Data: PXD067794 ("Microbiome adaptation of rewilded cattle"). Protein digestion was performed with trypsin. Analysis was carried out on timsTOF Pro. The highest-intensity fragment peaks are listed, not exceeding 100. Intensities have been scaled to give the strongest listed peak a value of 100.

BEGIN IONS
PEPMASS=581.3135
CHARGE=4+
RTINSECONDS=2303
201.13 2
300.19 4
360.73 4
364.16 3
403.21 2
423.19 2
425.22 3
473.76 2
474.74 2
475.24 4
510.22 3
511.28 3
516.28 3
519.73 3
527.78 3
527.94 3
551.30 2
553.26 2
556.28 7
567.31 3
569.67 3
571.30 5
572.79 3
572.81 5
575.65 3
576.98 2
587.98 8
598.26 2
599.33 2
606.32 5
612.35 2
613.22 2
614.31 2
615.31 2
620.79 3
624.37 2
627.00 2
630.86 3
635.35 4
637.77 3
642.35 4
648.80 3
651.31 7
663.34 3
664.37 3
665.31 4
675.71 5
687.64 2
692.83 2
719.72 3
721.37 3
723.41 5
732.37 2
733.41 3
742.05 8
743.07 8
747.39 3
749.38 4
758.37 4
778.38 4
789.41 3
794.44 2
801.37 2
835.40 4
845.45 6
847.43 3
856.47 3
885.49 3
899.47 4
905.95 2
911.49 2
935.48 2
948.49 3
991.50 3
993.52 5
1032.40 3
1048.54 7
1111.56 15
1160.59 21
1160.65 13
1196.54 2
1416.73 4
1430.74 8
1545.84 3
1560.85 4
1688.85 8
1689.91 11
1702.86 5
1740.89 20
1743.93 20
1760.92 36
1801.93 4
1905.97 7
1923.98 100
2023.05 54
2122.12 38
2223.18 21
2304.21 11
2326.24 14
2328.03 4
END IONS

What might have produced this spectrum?
VTVVYAEDGKVLHGSTVASVYK
Est. probability: 99%
Also possible: none found

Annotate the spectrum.
b2 201.13, b3 300.19, y5 567.31, b11-NH3^2+ 572.79, y11-NH3^2+ 572.81, y12^2+ 630.86, y14^2+ 723.41, y16^2+ 845.45, y9 911.49, b19-H2O^2+ 948.49, y10 1048.54, y15 1560.85, y16 1689.91, y17 1760.92, y18-H2O 1905.97, y18 1923.98, y19 2023.05, y20 2122.12, y21 2223.18

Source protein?
Paraoxonase (PON1, Q2KIW1), residues 317 to 338.